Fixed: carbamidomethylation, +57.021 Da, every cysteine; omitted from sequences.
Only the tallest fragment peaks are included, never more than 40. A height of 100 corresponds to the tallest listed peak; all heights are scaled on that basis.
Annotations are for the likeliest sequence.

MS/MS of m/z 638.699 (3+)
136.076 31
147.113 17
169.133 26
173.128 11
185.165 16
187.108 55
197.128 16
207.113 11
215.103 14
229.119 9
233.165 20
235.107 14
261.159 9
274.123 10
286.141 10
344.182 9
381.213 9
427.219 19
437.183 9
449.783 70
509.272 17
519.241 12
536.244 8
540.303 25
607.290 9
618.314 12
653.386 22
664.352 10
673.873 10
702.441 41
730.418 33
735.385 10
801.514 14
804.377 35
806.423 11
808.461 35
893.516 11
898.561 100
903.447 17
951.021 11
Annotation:
y1 +K: 147.11
y6: 702.44
y7 +V: 801.51
y8 +P: 898.56
y8++: 449.78
b2 +FI: 261.16
b4 +EE: 519.24
b5 +V: 618.31
b7 +EG: 804.38
b8 +V: 903.45
a2: 233.17
internal PV-CO: 169.13
internal PV: 197.13
internal EV: 229.12
internal VEG: 286.14
internal TEI: 344.18
internal PVTE: 427.22
internal PVTEI: 540.30
internal PVTEIL: 653.39
Ranking:
1. FIEEVEGVIPVTEILVK	99%
Share of listed intensity explained: 58%
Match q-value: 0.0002
Precursor neutral mass: 1913.075 Da
Order not shown by the fragments: F1-I2, E6-G7, T12-V16

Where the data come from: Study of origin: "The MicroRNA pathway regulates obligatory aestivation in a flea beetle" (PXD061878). Sampled organism(s): Psylliodes chrysocephalus. Sample conditions: material: whole body, adult females (pool of 4). The digesting enzyme was trypsin. Acquisition: HCD on Q Exactive.